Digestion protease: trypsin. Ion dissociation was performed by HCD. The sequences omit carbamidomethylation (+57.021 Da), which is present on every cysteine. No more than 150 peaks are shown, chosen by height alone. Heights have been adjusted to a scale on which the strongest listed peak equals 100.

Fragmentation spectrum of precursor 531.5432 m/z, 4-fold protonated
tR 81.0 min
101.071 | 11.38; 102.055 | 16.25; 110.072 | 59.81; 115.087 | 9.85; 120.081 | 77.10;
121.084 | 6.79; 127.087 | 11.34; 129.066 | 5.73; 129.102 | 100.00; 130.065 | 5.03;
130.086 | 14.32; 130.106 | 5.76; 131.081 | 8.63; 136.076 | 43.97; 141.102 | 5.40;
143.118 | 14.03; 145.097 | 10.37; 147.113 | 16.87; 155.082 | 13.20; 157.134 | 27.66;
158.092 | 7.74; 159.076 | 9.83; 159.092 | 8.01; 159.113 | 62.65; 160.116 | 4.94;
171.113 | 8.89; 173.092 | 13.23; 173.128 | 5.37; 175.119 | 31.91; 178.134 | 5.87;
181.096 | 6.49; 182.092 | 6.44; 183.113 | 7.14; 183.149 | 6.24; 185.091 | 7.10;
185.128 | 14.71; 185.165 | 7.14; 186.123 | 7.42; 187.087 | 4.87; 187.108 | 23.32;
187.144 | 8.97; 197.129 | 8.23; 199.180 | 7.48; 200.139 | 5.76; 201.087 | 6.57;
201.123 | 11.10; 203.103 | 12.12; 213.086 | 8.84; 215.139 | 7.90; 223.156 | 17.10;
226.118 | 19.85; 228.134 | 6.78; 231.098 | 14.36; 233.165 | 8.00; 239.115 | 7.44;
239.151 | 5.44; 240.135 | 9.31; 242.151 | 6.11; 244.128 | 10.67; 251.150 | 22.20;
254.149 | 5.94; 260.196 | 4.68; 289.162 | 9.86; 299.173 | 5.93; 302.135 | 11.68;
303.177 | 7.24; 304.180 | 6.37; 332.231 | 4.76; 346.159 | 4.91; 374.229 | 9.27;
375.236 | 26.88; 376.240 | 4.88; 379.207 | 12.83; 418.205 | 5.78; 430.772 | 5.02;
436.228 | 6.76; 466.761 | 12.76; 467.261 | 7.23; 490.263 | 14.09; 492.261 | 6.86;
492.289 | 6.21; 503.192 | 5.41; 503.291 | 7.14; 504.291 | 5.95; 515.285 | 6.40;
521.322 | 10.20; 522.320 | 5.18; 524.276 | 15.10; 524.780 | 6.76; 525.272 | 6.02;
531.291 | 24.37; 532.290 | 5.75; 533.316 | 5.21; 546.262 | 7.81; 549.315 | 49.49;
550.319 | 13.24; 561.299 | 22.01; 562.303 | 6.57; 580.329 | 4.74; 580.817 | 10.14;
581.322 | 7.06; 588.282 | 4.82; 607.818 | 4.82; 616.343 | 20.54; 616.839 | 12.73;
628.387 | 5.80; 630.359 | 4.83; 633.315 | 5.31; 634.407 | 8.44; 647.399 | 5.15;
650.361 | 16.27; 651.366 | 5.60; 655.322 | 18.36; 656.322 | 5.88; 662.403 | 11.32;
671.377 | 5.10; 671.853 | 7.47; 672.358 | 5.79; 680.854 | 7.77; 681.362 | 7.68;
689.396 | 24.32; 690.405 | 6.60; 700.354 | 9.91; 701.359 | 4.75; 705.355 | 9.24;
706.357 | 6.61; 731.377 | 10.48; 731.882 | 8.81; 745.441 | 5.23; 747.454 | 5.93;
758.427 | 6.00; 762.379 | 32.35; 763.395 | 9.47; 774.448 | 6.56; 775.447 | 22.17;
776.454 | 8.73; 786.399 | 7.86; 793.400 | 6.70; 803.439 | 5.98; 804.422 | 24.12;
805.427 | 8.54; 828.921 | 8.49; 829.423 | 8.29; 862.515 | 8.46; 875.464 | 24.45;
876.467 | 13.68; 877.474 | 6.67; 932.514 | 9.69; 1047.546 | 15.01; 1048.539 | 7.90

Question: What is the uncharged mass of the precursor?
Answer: 2122.144 Da, i.e. (m/z − 1.00728) × 4.

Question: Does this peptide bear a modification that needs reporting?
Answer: Yes. Mods: deamidation on N14.

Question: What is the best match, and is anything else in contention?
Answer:
1) HLAGLGLTEAIDKN[+0.9840]KADLSR | 99%

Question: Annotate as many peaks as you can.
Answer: 102.055 imm(E); 110.072 imm(H); 158.092 y1-NH3; 175.119 y1; 223.156 a2; 228.134 int. GLG; 242.151 int. LAG; 251.150 b2; 299.173 int. AGLG; 302.135 int. TEA; 375.236 y3; 376.240 y3 isotope; 379.207 b4; 466.761 y8^2+; 467.261 y8^2+ isotope; 490.263 y4; 492.289 b5; 521.322 a6; 522.320 a6 isotope; 524.276 y9^2+; 524.780 y9^2+ isotope; 549.315 b6; 550.319 b6 isotope; 561.299 y5; 562.303 y5 isotope; 580.817 y10^2+; 581.322 y10^2+ isotope; 607.818 y11-NH3^2+; 616.343 y11^2+; 616.839 y11^2+ isotope; 634.407 a7; 662.403 b7; 671.377 y6-H2O; 671.853 y12-H2O^2+; 672.358 y12-H2O^2+ isotope; 680.854 y12^2+; 681.362 y12^2+ isotope; 689.396 y6; 690.405 y6 isotope; 731.377 y13^2+; 731.882 y13^2+ isotope; 745.441 b8-H2O; 804.422 y7; 805.427 y7 isotope; 932.514 y8; 1047.546 y9

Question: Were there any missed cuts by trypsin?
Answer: After K13 and K15; 2 in total.

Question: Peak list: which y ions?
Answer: y1, y3, y4, y5, y6, y7, y8, y9, y10, y11, y12 and y13.

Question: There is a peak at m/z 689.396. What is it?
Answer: m/z 689.396 is y6: the last 6 residues (KADLSR), charge 1+.